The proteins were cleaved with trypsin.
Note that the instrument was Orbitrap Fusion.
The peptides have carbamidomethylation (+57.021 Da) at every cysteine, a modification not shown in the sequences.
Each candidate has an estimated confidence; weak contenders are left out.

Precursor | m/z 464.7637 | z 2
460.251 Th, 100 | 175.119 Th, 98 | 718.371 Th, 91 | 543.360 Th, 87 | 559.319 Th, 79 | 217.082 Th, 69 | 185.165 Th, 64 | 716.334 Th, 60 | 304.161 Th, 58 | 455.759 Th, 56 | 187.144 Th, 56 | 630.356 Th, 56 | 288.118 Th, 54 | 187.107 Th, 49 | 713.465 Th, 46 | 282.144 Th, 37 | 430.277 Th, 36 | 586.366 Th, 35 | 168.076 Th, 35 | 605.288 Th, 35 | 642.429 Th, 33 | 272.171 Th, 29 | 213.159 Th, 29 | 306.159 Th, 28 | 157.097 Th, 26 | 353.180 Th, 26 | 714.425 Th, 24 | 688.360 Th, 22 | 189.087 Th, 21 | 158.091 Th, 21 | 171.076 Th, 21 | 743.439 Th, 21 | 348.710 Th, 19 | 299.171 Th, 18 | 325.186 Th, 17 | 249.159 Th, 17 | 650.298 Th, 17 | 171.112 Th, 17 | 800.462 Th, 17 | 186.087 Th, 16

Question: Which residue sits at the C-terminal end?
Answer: R, that is, arginine.

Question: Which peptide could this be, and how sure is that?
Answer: QGLAVGLDR
Chance of being right: 99%

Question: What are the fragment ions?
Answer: 158.091 a2, 168.076 b2-H2O, 175.119 y1, 186.087 b2, 282.144 b3-NH3, 299.171 b3, 353.180 b4-NH3, 455.759 parent-H2O++, 460.251 y4, 559.319 y5, 630.356 y6, 743.439 y7, 800.462 y8